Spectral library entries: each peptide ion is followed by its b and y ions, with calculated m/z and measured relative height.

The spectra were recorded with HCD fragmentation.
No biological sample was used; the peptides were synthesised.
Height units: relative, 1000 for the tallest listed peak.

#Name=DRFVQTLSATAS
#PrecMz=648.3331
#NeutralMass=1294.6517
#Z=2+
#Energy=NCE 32
177.087 / 390 y2;
349.172 / 870 y4;
374.193 / 350 b6^2;
474.251 / 330 b8^2;
518.272 / 240 b4;
560.293 / 190 b10^2;
646.331 / 560 b5;
747.378 / 800 b6;
860.462 / 1000 b7;
947.495 / 510 b8;
1018.532 / 670 b9;
1119.579 / 390 b10

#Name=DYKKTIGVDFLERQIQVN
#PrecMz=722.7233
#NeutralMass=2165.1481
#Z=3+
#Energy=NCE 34
133.061 / 1000 y1;
232.129 / 410 y2;
279.098 / 170 b2;
360.188 / 90 y3;
375.213 / 20 b6^2;
403.724 / 30 b7^2;
407.193 / 110 b3;
453.258 / 220 b8^2;
510.772 / 540 b9^2;
535.287 / 250 b4;
584.306 / 140 b10^2;
601.330 / 40 y5;
636.335 / 250 b5;
640.848 / 40 b11^2;
749.419 / 170 b6;
757.432 / 110 y6;
783.420 / 180 b13^2;
806.441 / 90 b7;
847.449 / 630 b14^2;
886.474 / 190 y7;
903.991 / 610 b15^2;
905.509 / 220 b8;
968.020 / 510 b16^2;
999.558 / 80 y8;
1017.555 / 50 b17^2;
1020.536 / 120 b9;
1167.604 / 50 b10

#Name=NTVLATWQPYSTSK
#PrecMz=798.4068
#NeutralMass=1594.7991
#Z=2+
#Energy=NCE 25
147.113 / 130 y1;
216.098 / 510 b2;
315.166 / 600 b3;
422.225 / 130 y4;
428.250 / 230 b4;
499.287 / 170 b5;
600.335 / 130 b6;
682.341 / 710 y6;
810.399 / 310 y7;
914.473 / 100 b8;
996.479 / 510 y8;
1097.526 / 1000 y9;
1168.563 / 940 y10;
1281.647 / 860 y11;
1380.716 / 240 y12

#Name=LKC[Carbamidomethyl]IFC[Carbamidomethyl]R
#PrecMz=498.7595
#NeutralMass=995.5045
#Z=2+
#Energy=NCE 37
175.119 / 110 y1;
242.186 / 70 b2;
335.150 / 50 y2;
402.217 / 70 b3;
442.217 / 90 y6^2;
482.218 / 190 y3;
595.302 / 270 y4;
755.333 / 1000 y5;
883.428 / 60 y6